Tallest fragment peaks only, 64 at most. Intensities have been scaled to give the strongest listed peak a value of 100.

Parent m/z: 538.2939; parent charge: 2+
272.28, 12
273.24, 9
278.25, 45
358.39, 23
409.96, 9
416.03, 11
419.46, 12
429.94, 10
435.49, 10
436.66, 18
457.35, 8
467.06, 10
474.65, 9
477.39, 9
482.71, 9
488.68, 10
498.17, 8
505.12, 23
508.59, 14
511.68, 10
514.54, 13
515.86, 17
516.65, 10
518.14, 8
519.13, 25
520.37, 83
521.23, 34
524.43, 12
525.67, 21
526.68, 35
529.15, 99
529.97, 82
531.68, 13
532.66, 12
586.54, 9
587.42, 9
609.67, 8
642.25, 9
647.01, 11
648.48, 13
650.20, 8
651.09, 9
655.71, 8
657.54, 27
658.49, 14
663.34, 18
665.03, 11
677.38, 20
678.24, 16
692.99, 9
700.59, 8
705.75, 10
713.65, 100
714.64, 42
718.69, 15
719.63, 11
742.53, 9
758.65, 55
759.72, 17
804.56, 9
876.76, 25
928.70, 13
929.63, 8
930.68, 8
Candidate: FGLTDAINPK
How sure: 0.98
PTMs: none | Calculated mass: 1074.5710 Da | Precursor mass error: +2.1 ppm | Bonds covered: 5 of 9 | Neutral mass: 1074.573 Da | Stretches of unproven order: D5-I7, N8-K10
Peak annotations: 358.39 y3 | 419.46 b4 | 436.66 y8(2+) | 529.15 precursor-18(2+) | 657.54 y6 | 658.49 y6 isotope | 700.59 b7-18 | 718.69 b7 | 758.65 y7 | 759.72 y7 isotope | 928.70 y9

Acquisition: Sample from Selaginella moellendorffii. Conditions of this sample: run type: fraction series; material: green tissue; extract: native protein extract, size exclusion chromatography; fraction: SEC fraction 03. Enzymatic digestion was performed using trypsin. Instrument = Orbitrap Fusion Lumos. Fragments were measured at unit resolution, so match them within 0.5 m/z.